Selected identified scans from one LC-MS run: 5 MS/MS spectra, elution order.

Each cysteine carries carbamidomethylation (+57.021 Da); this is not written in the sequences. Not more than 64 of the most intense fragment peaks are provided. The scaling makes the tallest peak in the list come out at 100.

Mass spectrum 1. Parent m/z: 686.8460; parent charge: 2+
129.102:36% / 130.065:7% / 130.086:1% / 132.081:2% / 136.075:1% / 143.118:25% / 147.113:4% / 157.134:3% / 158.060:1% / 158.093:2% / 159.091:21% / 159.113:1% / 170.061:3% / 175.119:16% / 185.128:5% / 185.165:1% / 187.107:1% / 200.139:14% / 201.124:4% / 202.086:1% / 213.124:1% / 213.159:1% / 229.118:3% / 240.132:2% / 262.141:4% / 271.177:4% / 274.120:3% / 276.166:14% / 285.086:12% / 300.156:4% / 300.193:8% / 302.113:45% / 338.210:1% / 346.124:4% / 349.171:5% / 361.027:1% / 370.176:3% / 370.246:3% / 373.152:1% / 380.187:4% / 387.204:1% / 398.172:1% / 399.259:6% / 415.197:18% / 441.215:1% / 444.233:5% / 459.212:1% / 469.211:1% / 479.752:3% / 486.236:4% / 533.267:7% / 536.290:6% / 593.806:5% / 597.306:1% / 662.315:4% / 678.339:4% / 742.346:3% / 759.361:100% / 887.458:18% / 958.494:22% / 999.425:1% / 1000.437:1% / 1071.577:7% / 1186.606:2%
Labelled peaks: 175.119: y1 +R, 276.166: y2 +T, 533.267: y4 +QE, 662.315: y5 +E, 759.361: y6 +P, 380.187: y6^2, 887.458: y7 +K, 444.233: y7^2, 958.494: y8 +A, 479.752: y8^2, 1071.577: y9 +I, 536.290: y9^2, 1186.606: y10 +D, 593.806: y10^2, 302.113: b2 +WD, 415.197: b3 +I, 486.236: b4 +A, 158.093: y1-17, 597.306: b5-17, 274.120: a2, 387.204: a3, 678.339: prec-17^2, 157.134: internal-IA-28, 185.128: internal-IA, 200.139: internal-AK, 201.124: internal-DI-28, 229.118: internal-DI, 300.156: internal-DIA, 159.091: Imm-W
ID: WDIAKPEQETR (99%)
PTMs: none | Source protein: Myb-binding protein 1A (MYBBP1A, Q9BQG0) | Stretches of unproven order: Q8-E9

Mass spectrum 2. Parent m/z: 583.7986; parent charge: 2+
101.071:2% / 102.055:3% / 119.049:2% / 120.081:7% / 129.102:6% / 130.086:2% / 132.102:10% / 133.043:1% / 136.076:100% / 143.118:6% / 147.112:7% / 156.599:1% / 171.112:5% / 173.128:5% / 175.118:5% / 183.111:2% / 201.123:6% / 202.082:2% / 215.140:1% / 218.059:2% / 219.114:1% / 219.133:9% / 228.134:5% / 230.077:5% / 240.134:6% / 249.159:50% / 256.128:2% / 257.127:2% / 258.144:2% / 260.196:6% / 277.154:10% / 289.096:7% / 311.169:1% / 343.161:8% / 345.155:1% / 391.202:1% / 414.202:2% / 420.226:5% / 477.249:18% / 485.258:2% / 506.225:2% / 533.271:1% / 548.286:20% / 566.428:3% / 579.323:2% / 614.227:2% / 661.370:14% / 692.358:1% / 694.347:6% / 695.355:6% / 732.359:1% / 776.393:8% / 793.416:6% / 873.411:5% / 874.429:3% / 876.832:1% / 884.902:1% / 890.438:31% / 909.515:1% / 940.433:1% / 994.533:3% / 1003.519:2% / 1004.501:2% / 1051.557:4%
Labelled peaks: 147.112: y1 +K, 260.196: y2 +I, 420.226: y3 +C, 477.249: y4 +G, 548.286: y5 +A, 661.370: y6 +L, 776.393: y7 +D, 890.438: y8 +N, 1003.519: y9 +L, 277.154: b2 +YL, 391.202: b3 +N, 506.225: b4 +D, 129.102: y1-18, 130.086: y1-17, 873.411: y8-17, 249.159: a2, 202.082: internal-ND-28, 218.059: internal-GC, 228.134: internal-LN, 230.077: internal-ND, 289.096: internal-AGC, 343.161: internal-LND, 133.043: Imm-C(cam), 136.076: Imm-Y
ID: YLNDLAGCIK (99%)
PTMs: only the fixed ones | Source protein: Aldehyde dehydrogenase 1A1 (ALDH1A1, P00352) | Stretches of unproven order: none

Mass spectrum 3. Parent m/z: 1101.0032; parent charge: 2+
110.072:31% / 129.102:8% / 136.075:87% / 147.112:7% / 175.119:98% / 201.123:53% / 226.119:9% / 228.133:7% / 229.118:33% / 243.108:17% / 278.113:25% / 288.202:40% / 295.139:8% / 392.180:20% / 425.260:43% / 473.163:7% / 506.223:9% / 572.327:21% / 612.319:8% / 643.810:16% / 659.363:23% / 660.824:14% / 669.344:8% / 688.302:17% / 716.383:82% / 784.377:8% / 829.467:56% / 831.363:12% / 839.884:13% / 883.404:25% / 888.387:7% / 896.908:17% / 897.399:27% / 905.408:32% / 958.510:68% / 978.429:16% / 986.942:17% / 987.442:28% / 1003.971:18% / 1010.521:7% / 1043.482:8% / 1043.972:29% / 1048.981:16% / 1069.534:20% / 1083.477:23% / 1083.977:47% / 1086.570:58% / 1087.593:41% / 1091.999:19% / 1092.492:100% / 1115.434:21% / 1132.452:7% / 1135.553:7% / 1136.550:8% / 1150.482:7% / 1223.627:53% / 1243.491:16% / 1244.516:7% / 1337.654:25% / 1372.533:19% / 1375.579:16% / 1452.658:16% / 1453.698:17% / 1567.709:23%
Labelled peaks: 175.119: y1 +R, 288.202: y2 +I, 425.260: y3 +H, 572.327: y4 +F, 659.363: y5 +S, 716.383: y6 +G, 829.467: y7 +L, 958.510: y8 +E, 1086.570: y9 +Q, 1223.627: y10 +H, 612.319: y10^2, 1337.654: y11 +N, 669.344: y11^2, 1567.709: y13 +DD, 784.377: y13^2, 905.408: y15^2 +NQ, 986.942: y16^2 +Y, 1043.482: y17^2 +L, 229.118: b2 +DL, 392.180: b3 +Y, 506.223: b4 +N, 1115.434: b9, 1243.491: b10 +Q, 1372.533: b11 +E, 1069.534: y9-17, 660.824: y11-17^2, 839.884: y14-17^2, 896.908: y15-17^2, 978.429: y16-17^2, 201.123: a2, 1091.999: prec-18^2, 1092.492: prec-17^2, 243.108: internal-NQ, 278.113: internal-YN, 473.163: internal-NQDD, 110.072: Imm-H, 136.075: Imm-Y, 987.442: y16^2 13C
ID: DLYNQDDNHQELGSFHIR (99%)
PTMs: none | Source protein: Vacuolar protein sorting-associated protein 16 homolog (VPS16, Q9H269) | Stretches of unproven order: none

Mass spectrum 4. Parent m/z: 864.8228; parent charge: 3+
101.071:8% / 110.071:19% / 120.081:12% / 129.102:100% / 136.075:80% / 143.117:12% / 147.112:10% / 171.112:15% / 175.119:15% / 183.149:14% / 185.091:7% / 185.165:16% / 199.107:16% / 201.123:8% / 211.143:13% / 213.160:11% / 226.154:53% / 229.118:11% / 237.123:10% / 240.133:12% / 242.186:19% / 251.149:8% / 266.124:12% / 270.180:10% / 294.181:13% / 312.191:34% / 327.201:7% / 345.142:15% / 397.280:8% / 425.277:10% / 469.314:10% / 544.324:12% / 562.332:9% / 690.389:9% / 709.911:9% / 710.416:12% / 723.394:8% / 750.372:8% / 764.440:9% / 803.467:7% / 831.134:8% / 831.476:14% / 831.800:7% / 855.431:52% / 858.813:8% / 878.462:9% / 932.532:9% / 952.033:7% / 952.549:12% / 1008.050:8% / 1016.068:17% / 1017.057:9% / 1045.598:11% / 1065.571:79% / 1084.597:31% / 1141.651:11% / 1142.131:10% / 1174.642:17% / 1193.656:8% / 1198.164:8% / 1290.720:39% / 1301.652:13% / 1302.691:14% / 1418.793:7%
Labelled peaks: 175.119: y1 +R, 855.431: y7, 1065.571: y9 +PI, 1193.656: y10 +K, 1290.720: y11 +P, 1418.793: y12 +K, 709.911: y12^2, 952.033: y16^2, 1016.068: y17^2 +Q, 1084.597: y18^2 +H, 831.134: y21^3 +PLL, 199.107: b2 +TP, 312.191: b3 +L, 425.277: b4 +L, 562.332: b5 +H, 690.389: b6 +Q, 803.467: b7 +I, 932.532: b8 +E, 1045.598: b9 +L, 1174.642: b10 +E, 764.440: b13^2 +KPK, 294.181: b3-18, 544.324: b5-18, 171.112: a2, 397.280: a4, 858.813: prec-18^3, 183.149: internal-PL-28, 211.143: internal-PL, 226.154: internal-KP, 251.149: internal-LH, 266.124: internal-HQ, 101.071: Imm-Q, 110.071: Imm-H, 136.075: Imm-Y, 710.416: y12^2 13C, 831.476: y21^3 13C
ID: TPLLHQIELEKPKPIPYIYGSR (99%)
PTMs: none | Source protein: Glucose-6-phosphate 1-dehydrogenase (G6PD, P11413) | Stretches of unproven order: P14-I15, P16-S21

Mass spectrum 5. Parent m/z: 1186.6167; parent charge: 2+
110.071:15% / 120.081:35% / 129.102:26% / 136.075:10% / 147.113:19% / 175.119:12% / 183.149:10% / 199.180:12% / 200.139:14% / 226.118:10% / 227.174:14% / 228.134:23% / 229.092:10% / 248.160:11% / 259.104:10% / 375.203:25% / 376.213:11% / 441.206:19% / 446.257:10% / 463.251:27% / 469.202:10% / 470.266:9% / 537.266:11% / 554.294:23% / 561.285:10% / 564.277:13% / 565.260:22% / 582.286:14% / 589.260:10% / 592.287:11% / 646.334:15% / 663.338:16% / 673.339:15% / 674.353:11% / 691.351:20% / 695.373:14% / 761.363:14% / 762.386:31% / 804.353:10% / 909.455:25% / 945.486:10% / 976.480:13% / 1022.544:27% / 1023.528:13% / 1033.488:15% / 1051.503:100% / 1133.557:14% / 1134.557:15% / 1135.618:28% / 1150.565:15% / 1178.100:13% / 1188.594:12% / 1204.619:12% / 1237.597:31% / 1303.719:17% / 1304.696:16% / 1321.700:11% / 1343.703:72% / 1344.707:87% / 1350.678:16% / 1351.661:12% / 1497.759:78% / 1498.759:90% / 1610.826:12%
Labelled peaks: 147.113: y1 +K, 248.160: y2 +T, 376.213: y4 +GA, 463.251: y5 +S, 592.287: y6 +E, 663.338: y7 +A, 1051.503: y11, 1150.565: y12 +V, 1237.597: y13 +S, 1350.678: y14 +I, 1610.826: y16 +FL, 1023.528: y20^2, 441.206: b4, 554.294: b5 +L, 691.351: b6 +H, 762.386: b7 +A, 909.455: b8 +F, 1022.544: b9 +L, 1135.618: b10 +I, 129.102: y1-18, 1033.488: y11-18, 1133.557: y12-17, 537.266: b5-17, 673.339: b6-18, 1303.719: b12-18, 1304.696: b12-17, 1178.100: prec-17^2, 199.180: internal-LI-28, 200.139: internal-NL-28, 226.118: internal-PQ, 227.174: internal-LI, 228.134: internal-NL, 589.260: internal-PGSFAE, 110.071: Imm-H, 120.081: Imm-F, 1134.557: y12-17 13C
ID: TPQNLHAFLISVPGSFAESGATK (99%)
PTMs: none | Source protein: F-box/LRR-repeat protein 18 (FBXL18, Q96ME1) | Stretches of unproven order: T1-Q3, P13-F16, G20-A21

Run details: organism=Homo sapiens. Fragment ions were generated by HCD.